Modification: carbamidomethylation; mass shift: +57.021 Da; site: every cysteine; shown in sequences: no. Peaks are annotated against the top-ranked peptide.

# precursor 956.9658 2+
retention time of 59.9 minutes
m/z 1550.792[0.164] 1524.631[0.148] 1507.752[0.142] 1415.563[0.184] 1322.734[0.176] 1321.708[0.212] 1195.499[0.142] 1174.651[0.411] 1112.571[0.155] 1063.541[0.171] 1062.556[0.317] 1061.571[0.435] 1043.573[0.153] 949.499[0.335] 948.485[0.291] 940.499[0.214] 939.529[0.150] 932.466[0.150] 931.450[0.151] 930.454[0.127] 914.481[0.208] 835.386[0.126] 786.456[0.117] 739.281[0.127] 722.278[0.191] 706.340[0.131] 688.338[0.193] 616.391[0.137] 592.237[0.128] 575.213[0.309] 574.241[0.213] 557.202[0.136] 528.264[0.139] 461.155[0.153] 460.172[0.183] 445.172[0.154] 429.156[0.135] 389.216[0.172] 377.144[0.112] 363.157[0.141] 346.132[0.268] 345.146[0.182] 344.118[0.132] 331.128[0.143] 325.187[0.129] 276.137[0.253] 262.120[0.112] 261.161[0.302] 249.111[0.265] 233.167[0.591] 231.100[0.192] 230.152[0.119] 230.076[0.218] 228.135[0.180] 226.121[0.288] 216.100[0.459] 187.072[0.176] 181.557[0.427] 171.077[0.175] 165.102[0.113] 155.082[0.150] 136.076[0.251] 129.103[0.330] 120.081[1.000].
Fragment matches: 249.111 y2 +TE, 363.157 y3 +N, 739.281 y6 +FND, 261.161 b2 +LF, 389.216 b3 +Q, 706.340 b6 +SET, 948.485 b8 +KN, 1061.571 b9 +L, 1174.651 b10 +L, 1321.708 b11 +F, 1550.792 b13 +ND, 231.100 y2-H2O, 345.146 y3-H2O, 460.172 y4-H2O, 461.155 y4-NH3, 688.338 b6-H2O, 930.454 b8-H2O, 931.450 b8-NH3, 1043.573 b9-H2O, 233.167 a2, 216.100 int. QS, 228.135 int. NL, 230.076 int. ND, 230.152 int. TK, 262.120 int. FN, 276.137 int. FQ, 331.128 int. DNT, 445.172 int. NDNT, 120.081 F immonium
Potential peptides:
* LFQSETKNLLFNDNTE: 0.99
Modified residues: none
Formula: C84H129N21O30
Mass error: -2.3 ppm
Share of listed intensity explained: 52%
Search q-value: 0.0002
Residues whose order the peaks leave open: L1-F2, S4-T6, K7-N8, N12-D13, T15-E16

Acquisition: Organism(s): Homo sapiens. Recorded for this sample: material: tear fluid; extract: endogenous peptides (10 kDa filtrate). Enzyme: none (no digestion step). Setup: Orbitrap Eclipse, HCD.